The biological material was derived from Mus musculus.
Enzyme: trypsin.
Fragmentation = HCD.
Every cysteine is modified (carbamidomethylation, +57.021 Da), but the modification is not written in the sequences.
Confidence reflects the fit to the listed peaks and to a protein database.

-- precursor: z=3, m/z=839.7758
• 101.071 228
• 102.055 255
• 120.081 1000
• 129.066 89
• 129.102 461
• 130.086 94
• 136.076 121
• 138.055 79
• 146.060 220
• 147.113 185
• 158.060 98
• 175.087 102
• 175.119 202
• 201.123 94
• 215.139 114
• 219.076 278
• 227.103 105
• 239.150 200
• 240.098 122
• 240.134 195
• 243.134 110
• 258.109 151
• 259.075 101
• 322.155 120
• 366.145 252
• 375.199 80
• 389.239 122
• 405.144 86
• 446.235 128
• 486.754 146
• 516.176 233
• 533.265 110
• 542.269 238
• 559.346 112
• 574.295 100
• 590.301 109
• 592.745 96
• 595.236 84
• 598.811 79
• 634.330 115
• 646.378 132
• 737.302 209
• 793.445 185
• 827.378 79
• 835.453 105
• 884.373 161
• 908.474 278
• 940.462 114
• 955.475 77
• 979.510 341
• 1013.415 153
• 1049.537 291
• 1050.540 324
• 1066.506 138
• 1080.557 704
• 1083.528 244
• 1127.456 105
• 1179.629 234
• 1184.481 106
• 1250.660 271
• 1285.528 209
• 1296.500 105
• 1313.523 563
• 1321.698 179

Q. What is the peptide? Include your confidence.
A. QKPELTEEQLAAVTADFSGLLEK, almost certain

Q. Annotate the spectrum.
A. 120.081 [b2-H2O^2+] | 1080.557 [y10] | 129.102 [y1-H2O] | 979.510 [y9] | 908.474 [y8] | 1250.660 [y12] | 102.055 [imm. E] | 1083.528 [b9] | 542.269 [b9^2+] | 1179.629 [y11] | 101.071 [a1] | 239.150 [b2-H2O] | 240.134 [b2-NH3] | 793.445 [y7] | 147.113 [y1] | 1321.698 [y13] | 258.109 [int EQ] | 1066.506 [b9-NH3] | 646.378 [y6] | 240.098 [int EQ-H2O] | 389.239 [y3] | 634.330 [b11^2+] | 215.139 [int LT] | 559.346 [y5] | 533.265 [b9-H2O^2+] | 243.134 [int EL] | 590.301 [b10-NH3^2+] | 227.103 [int PE] | 201.123 [int VT] | 130.086 [y1-NH3] | 598.811 [b10^2+] | 955.475 [b8]

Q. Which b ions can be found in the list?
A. b8, b9, b10 and b11.

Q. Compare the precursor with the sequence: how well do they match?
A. Compared with the calculated m/z (839.7743), the error amounts to +1.8 ppm.